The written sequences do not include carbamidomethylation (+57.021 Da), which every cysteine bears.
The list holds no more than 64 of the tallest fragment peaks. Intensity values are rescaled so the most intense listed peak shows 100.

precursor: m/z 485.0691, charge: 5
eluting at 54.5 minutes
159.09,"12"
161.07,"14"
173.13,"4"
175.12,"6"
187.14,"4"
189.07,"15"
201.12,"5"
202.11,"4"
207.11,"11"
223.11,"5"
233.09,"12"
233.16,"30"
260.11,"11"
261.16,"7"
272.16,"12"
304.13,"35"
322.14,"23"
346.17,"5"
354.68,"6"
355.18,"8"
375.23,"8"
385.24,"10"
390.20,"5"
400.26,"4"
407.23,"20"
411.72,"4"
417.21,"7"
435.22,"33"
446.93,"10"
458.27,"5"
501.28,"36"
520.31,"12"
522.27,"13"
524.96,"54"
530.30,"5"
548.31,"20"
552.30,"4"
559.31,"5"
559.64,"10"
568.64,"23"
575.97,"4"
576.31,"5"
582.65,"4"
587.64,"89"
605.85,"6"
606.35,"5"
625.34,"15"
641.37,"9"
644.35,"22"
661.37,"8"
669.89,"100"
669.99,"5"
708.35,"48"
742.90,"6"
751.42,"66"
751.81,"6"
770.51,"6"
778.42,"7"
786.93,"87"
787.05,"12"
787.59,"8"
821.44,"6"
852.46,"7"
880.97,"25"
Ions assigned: 175.12 [y1], 400.26 [y3], 605.85 [y9^2], 641.37 [y10^2], 669.89 [y11^2], 446.93 [y11^3], 751.42 [y12^2], 501.28 [y12^3], 786.93 [y13^2], 524.96 [y13^3], 852.46 [y14^2], 568.64 [y14^3], 880.97 [y15^2], 587.64 [y15^3], 625.34 [y16^3], 322.14 [b3], 435.22 [b4], 548.31 [b5], 582.65 [b16^3], 661.37 [y11-NH3^2], 742.90 [y12-NH3^2], 778.42 [y13-NH3^2], 233.09 [b2-H2O], 304.13 [b3-H2O], 417.21 [b4-H2O], 530.30 [b5-H2O], 821.44 [b15-NH3^2], 223.11 [a2], 407.23 [a4], 520.31 [a5], 161.07 [internal-GM-CO], 189.07 [internal-GM], 260.11 [internal-GMA], 385.24 [internal-SALI]
Putative peptide: YSALIIGMAYGAKRYSYLKPR
Assignment confidence: very strong
Mods: none; Calculated mass: 2420.3039 Da; Cleavages seen: 13 of 20; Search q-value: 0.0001; Neutral mass: 2420.309 Da; Stretches of unproven order: Y1-A3, K13-S16, Y17-L18, K19-P20

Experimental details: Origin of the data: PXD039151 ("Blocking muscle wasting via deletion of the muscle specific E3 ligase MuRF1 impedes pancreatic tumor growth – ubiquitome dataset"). Derived from Mus musculus. The study asks whether the muscle-specific E3 ubiquitin ligase MuRF1 is required for muscle wasting caused by pancreatic cancer. Wild-type and MuRF1 knockout mice received orthotopic KPC pancreatic tumor cells or saline (sham), and tibialis anterior muscles were collected over tumor progression. This dataset covers the ubiquitinome, measured on pooled muscle samples per group. The sample: material: tibialis anterior muscle (pooled); extract: diGly (K-ε-GG) ubiquitin remnant peptide enrichment. Proteins were cut into peptides with trypsin. The peptide ions were fragmented by HCD; the mass spectrometer was Orbitrap Fusion Lumos.